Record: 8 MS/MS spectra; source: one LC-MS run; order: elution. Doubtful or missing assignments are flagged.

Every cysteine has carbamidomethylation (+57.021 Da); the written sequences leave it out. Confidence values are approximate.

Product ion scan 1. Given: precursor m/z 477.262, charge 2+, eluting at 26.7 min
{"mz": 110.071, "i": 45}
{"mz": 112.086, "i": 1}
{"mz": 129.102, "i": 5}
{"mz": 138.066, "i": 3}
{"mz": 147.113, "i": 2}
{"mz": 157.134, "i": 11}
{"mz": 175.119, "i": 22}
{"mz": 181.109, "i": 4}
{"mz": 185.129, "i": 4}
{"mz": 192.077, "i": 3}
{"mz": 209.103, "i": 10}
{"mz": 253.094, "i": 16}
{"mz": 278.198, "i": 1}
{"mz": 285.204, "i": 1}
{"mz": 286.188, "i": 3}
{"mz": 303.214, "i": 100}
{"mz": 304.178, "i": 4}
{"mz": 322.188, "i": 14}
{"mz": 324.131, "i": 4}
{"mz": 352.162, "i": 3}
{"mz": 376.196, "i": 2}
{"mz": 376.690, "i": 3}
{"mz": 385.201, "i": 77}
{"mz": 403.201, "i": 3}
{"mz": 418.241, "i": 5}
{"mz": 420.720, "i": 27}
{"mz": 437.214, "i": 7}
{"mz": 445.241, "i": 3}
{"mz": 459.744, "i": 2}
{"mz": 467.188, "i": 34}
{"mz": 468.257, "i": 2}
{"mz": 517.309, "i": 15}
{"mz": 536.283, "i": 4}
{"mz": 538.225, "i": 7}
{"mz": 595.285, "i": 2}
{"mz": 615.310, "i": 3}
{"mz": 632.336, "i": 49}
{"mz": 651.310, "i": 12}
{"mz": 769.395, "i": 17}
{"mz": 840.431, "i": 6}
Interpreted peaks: 175.12 -> y1 +R; 303.21 -> y2 +K; 418.24 -> y3 +D; 517.31 -> y4 +V; 632.34 -> y5 +D; 769.40 -> y6 +H; 385.20 -> y6²⁺; 840.43 -> y7 +A; 420.72 -> y7²⁺; 185.13 -> b2 +LA; 322.19 -> b3 +H; 437.21 -> b4 +D; 536.28 -> b5 +V; 651.31 -> b6 +D; 285.20 -> y2-H2O; 286.19 -> y2-NH3; 615.31 -> y5-NH3; 376.20 -> y6-H2O²⁺; 376.69 -> y6-NH3²⁺; 304.18 -> b3-H2O; 157.13 -> a2; 468.26 -> p-H2O²⁺; 181.11 -> int(AH-CO); 209.10 -> int(AH); 253.09 -> int(HD); 324.13 -> int(AHD); 352.16 -> int(HDV); 467.19 -> int(HDVD); 110.07 -> immonium H; 112.09 -> immonium R-NH3
Top hit: LAHDVDKR
Confidence: 0.99
Bond coverage: 7 of 7
Stretches of unproven order: none

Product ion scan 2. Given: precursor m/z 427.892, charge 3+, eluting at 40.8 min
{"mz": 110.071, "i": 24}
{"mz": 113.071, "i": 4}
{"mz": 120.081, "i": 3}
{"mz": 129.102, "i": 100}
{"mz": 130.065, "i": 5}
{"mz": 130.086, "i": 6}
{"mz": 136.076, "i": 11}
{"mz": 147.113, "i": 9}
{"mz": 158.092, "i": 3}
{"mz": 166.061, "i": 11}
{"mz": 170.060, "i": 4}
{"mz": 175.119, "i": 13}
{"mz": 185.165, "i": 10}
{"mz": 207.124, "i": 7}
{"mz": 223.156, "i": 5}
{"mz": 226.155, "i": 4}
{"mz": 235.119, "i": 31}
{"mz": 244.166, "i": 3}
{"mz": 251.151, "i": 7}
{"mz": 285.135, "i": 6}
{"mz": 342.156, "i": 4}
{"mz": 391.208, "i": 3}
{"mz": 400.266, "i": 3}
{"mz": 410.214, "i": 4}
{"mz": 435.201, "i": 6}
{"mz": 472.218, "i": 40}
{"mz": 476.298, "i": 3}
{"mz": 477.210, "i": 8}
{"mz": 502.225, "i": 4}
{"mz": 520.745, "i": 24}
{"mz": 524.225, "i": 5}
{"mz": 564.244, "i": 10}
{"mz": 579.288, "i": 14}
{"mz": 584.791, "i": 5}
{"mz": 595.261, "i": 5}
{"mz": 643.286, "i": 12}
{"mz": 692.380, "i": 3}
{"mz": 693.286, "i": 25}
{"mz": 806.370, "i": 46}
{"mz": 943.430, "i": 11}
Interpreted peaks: 175.12 -> y1 +R; 435.20 -> y3 +ME; 564.24 -> y4 +E; 693.29 -> y5 +E; 806.37 -> y6 +L; 943.43 -> y7 +H; 472.22 -> y7²⁺; 520.75 -> y8²⁺ +P; 584.79 -> y9²⁺ +K; 476.30 -> b4; 158.09 -> y1-NH3; 207.12 -> int(PH-CO); 223.16 -> int(HL-CO); 226.16 -> int(KP); 235.12 -> int(PH); 251.15 -> int(HL); 110.07 -> immonium H
Top hit: LKPHLEEMER
Confidence: 0.99
Bond coverage: 8 of 9
Stretches of unproven order: M8-E9

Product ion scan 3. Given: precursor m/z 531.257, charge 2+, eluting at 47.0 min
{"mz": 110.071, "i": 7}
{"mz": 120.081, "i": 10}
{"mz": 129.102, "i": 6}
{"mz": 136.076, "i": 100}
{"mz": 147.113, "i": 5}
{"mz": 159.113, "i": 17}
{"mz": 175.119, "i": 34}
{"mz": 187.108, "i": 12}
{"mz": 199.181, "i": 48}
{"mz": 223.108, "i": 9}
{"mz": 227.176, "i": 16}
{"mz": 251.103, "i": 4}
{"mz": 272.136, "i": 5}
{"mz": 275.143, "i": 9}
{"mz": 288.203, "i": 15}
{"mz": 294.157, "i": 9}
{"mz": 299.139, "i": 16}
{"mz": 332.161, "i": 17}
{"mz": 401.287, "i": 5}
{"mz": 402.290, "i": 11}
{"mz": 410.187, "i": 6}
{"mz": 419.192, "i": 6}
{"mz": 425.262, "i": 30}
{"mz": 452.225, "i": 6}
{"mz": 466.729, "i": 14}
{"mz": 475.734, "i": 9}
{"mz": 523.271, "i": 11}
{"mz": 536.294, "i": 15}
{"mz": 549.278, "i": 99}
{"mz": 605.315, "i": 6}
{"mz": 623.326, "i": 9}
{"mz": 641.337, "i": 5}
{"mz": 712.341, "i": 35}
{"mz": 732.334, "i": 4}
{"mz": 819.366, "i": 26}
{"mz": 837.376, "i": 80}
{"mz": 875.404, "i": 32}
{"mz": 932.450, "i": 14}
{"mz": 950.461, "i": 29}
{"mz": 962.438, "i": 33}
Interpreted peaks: 175.12 -> y1 +R; 452.23 -> y3 +YN; 549.28 -> y4 +P; 275.14 -> y4²⁺; 712.34 -> y5 +Y; 875.40 -> y6 +Y; 962.44 -> y7 +S; 187.11 -> b2 +VS; 272.14 -> y2-NH3; 332.16 -> b3-H2O; 159.11 -> a2; 223.11 -> int(SY-CO); 251.10 -> int(SY); 136.08 -> immonium Y
Top hit: VSYYPYNR
Confidence: 0.99
Bond coverage: 6 of 7
Stretches of unproven order: Y6-N7

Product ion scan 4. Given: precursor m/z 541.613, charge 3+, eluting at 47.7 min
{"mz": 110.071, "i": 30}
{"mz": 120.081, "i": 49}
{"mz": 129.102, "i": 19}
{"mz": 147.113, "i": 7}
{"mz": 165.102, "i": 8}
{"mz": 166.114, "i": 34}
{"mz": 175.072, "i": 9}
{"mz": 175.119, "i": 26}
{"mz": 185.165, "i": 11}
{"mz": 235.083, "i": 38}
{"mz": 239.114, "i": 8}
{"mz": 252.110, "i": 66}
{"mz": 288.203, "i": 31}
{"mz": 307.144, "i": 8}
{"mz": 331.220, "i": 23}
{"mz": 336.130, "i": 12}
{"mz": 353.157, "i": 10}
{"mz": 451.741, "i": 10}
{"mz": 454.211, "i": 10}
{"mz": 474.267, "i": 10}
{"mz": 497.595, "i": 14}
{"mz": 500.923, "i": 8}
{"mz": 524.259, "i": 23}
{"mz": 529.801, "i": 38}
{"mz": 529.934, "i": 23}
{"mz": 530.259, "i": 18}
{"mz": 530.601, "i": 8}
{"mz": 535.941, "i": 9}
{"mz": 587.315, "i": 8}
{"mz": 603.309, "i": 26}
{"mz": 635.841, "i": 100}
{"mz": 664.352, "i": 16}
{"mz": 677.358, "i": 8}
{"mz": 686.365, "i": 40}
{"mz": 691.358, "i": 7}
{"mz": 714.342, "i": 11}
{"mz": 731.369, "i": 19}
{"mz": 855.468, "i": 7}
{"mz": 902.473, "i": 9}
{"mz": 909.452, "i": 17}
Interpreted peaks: 175.12 -> y1 +R; 331.22 -> y2 +R; 166.11 -> y2²⁺; 529.80 -> y9²⁺; 587.32 -> y10²⁺ +D; 635.84 -> y11²⁺ +P; 686.37 -> y12²⁺ +T; 252.11 -> b2 +NH; 353.16 -> b3 +T; 855.47 -> y7-NH3; 677.36 -> y12-H2O²⁺; 235.08 -> b2-NH3; 336.13 -> b3-NH3; 535.94 -> p-NH3³⁺; 239.11 -> int(HT); 110.07 -> immonium H
Top hit: NHTPDSVALELDRR
Confidence: 0.90
Bond coverage: 6 of 13
Stretches of unproven order: N1-H2, S6-D12

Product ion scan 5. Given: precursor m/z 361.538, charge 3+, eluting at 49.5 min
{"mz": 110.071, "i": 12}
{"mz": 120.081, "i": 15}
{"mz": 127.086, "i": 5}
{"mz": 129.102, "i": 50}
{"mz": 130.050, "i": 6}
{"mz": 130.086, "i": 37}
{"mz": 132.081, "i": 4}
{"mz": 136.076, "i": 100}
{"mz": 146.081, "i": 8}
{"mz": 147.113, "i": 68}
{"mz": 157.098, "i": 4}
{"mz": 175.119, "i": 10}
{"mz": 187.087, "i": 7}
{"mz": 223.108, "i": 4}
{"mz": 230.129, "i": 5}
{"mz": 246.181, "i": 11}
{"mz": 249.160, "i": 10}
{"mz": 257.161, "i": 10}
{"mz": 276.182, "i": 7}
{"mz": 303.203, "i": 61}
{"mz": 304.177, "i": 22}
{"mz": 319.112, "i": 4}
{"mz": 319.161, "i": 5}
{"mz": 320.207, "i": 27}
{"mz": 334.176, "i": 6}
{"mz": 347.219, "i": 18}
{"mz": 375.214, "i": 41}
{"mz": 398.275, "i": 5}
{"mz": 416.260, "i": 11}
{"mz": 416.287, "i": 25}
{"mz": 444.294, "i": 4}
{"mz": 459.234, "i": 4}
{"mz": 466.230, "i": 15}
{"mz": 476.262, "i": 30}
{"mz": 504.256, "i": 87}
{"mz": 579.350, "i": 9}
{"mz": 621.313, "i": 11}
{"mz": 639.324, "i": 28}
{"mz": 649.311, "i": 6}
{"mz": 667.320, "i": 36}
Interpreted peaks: 147.11 -> y1 +K; 246.18 -> y2 +V; 303.20 -> y3 +G; 416.29 -> y4 +I; 579.35 -> y5 +Y; 304.18 -> b2 +RF; 375.21 -> b3 +A; 504.26 -> b4 +E; 667.32 -> b5 +Y; 129.10 -> y1-H2O; 130.09 -> y1-NH3; 398.28 -> y4-H2O; 649.31 -> b5-H2O; 276.18 -> a2; 347.22 -> a3; 476.26 -> a4; 639.32 -> a5; 157.10 -> int(GV); 334.18 -> int(YIG); 120.08 -> immonium F; 136.08 -> immonium Y
Top hit: RFAEYIGVK
Confidence: 0.99
Bond coverage: 7 of 8
Stretches of unproven order: R1-F2

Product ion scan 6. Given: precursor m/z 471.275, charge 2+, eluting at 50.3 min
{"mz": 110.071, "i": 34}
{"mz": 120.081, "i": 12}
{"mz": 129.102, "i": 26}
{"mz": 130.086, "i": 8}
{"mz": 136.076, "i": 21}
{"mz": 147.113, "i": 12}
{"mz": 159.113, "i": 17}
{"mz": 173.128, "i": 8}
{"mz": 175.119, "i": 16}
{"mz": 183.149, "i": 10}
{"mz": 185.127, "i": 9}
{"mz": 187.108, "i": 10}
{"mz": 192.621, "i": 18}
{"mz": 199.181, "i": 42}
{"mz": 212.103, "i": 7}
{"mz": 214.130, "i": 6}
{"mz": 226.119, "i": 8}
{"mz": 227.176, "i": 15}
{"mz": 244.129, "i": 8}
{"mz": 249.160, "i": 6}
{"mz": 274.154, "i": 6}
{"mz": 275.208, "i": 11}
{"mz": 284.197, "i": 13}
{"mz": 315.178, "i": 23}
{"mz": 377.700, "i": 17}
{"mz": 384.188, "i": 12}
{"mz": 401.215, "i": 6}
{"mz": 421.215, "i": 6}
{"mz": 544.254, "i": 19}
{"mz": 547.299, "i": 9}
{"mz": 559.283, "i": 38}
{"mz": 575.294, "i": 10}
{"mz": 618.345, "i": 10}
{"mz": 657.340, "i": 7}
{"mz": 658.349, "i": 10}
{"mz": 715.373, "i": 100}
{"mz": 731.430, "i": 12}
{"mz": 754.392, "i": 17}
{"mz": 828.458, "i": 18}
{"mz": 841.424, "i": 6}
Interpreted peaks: 175.12 -> y1 +R; 401.22 -> y3 +PE; 559.28 -> y5 +SA; 658.35 -> y6 +V; 715.37 -> y7 +G; 828.46 -> y8 +L; 227.18 -> b2 +IL; 284.20 -> b3 +G; 384.19 -> y3-NH3; 199.18 -> a2; 159.11 -> int(VS-CO); 187.11 -> int(VS); 226.12 -> int(GVS-H2O); 244.13 -> int(GVS)
Top hit: ILGVSAPER
Confidence: 0.99
Bond coverage: 6 of 8
Stretches of unproven order: S5-A6, P7-E8
Probable second peptide in the scan: GRTPYEEDTVIDLDKK [z=4] - 147.11 -> y1; 214.13 -> b2; 275.21 -> y2; 315.18 -> b3; 575.29 -> b5; 618.35 -> y5; 731.43 -> y6

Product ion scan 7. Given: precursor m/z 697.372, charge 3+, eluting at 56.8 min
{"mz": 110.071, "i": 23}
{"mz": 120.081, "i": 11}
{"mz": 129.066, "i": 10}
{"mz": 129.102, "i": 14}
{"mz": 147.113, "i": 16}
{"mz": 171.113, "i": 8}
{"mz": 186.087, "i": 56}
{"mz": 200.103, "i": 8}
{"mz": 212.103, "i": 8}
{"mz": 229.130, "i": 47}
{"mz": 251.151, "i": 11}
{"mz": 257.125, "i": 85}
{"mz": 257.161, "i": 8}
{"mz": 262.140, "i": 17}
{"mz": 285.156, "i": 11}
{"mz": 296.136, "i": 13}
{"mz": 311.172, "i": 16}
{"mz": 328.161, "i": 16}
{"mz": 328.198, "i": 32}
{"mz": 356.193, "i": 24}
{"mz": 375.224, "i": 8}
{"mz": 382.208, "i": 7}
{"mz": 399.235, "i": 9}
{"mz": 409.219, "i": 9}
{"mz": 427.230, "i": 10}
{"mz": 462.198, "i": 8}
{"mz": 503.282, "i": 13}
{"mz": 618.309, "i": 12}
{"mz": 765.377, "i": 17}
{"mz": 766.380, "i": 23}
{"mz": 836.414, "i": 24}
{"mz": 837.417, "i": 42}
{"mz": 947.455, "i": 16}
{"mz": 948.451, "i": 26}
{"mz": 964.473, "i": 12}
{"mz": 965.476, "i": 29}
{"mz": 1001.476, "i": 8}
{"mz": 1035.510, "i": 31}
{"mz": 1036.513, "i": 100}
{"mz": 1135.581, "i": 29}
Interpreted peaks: 147.11 -> y1 +K; 296.14 -> b3 +GTH; 409.22 -> b4 +L; 129.10 -> y1-H2O; 382.21 -> b8-H2O²⁺; 110.07 -> immonium H; 120.08 -> immonium F
Top hit: GTHLITSAIEHHAVLDTFK
Confidence: 0.60
Next best: another sequence or form, probability 0.40
Probable second peptide in the scan: AGGAVAQAFDQIDK [z=2] - 129.07 -> b2; 186.09 -> b3; 257.13 -> b4; 262.14 -> y2; 356.19 -> b5; 375.22 -> y3; 427.23 -> b6; 503.28 -> y4; 618.31 -> y5; 765.38 -> y6; 836.41 -> y7; 964.47 -> y8; 1035.51 -> y9

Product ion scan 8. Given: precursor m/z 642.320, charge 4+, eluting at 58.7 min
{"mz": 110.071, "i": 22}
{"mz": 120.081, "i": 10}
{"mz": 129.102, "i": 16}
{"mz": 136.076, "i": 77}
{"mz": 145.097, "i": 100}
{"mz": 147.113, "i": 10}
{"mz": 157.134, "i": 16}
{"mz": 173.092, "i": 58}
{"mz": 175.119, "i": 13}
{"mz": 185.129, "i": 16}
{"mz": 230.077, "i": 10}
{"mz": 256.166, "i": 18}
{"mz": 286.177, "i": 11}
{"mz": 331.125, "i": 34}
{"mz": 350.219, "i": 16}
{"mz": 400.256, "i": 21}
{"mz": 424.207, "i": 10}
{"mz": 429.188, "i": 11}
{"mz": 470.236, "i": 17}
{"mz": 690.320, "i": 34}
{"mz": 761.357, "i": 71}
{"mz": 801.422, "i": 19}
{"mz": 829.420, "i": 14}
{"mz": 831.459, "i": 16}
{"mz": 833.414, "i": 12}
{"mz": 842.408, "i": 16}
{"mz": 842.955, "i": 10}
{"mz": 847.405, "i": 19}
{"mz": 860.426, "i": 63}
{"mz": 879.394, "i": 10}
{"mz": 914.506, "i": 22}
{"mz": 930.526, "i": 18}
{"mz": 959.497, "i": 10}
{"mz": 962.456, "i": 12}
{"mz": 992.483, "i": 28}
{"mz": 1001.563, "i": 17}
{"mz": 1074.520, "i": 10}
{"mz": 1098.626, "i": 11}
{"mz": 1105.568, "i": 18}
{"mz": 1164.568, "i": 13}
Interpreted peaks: 147.11 -> y1 +K; 470.24 -> y4 +HAD; 690.32 -> y6 +GY; 761.36 -> y7 +A; 860.43 -> y8 +V; 959.50 -> y9 +V; 1074.52 -> y10 +D; 173.09 -> b2 +TA; 1164.57 -> b11; 129.10 -> y1-H2O; 842.41 -> y8-H2O; 145.10 -> a2; 230.08 -> int(ND); 331.13 -> int(TND); 429.19 -> int(AGYH); 110.07 -> immonium H; 136.08 -> immonium Y
Top hit: TAYGTSGHYLLITNDVVAGYHADK
Confidence: 0.90
Bond coverage: 9 of 23
Stretches of unproven order: T1-A2, Y3-L11, I12-N14, G19-Y20, H21-D23

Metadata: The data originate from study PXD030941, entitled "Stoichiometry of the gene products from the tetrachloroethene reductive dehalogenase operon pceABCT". Organism(s): Dehalobacter restrictus. Sonication lysis, ultracentrifugation into soluble and membrane fractions, RapiGest, reduction/alkylation, Trypsin/LysC digestion, C18 stage tip; nanoLC C18 150 min gradient on Orbitrap Exploris 480, DDA top10 HCD. Enzymatic digestion was performed using trypsin. Fragmentation was carried out by HCD, with Orbitrap Exploris 480 as the instrument.